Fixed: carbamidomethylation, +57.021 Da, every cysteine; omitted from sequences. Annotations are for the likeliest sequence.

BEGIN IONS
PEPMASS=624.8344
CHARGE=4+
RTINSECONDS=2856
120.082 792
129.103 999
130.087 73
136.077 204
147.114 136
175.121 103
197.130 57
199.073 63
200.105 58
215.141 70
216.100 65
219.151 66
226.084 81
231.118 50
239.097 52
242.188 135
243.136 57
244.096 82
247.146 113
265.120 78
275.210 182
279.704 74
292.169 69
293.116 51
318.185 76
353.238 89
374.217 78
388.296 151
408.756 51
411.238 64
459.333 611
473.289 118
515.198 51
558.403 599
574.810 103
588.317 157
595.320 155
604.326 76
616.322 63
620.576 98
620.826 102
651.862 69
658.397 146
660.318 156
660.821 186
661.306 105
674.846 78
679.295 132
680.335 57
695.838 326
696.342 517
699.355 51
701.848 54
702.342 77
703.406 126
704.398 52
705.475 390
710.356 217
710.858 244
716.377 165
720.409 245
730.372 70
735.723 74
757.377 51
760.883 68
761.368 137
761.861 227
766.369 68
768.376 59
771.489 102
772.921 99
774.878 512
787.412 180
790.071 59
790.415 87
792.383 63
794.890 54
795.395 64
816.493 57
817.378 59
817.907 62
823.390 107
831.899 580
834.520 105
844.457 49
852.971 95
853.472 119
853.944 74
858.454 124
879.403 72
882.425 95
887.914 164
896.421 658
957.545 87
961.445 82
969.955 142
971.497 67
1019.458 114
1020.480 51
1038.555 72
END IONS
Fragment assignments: {"imm. F": 120.082, "y(1)-H2O": 129.103, "y(1)-NH3": 130.087, "imm. Y": 136.077, "y(1)": 147.114, "internal-EN-CO": 216.100, "internal-FV-CO": 219.151, "internal-EN-H2O": 226.084, "internal-LK": 242.188, "internal-EN": 244.096, "internal-FV": 247.146, "internal-YE-CO": 265.120, "y(2)": 275.210, "y(5)^2+": 279.704, "internal-YE": 293.116, "internal-FVA": 318.185, "y(6)^2+": 353.238, "y(3)": 388.296, "y(7)-H2O^2+": 408.756, "y(4)": 459.333, "y(5)": 558.403, "y(10)^2+": 574.810, "prec-NH3^4+": 620.576, "prec-NH3^4+ isotope": 620.826, "y(12)-H2O^2+": 651.862, "b(11)^2+": 674.846, "b(12)-NH3^2+": 701.848, "y(6)": 705.475, "b(12)^2+": 710.356, "b(12)^2+ isotope": 710.858, "b(13)-NH3^2+": 766.369, "b(13)^2+": 774.878, "y(7)-H2O": 816.493, "b(14)-NH3^2+": 823.390, "b(14)^2+": 831.899, "y(7)": 834.520, "b(15)-NH3^2+": 887.914, "b(15)^2+": 896.421, "b(16)-NH3^2+": 961.445, "b(16)^2+": 969.955, "b(8)": 1020.480}
ID: [+42.0106]-KYEEEVSLRATAENEFVALKK, 99%
Precursor mass error: +7.1 ppm
Share of listed intensity explained: 58%
Cleavages seen: 11 of 20
Neutral mass: 2495.308 Da

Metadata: The sample originates from Homo sapiens. Digestion: trypsin. These are HCD spectra.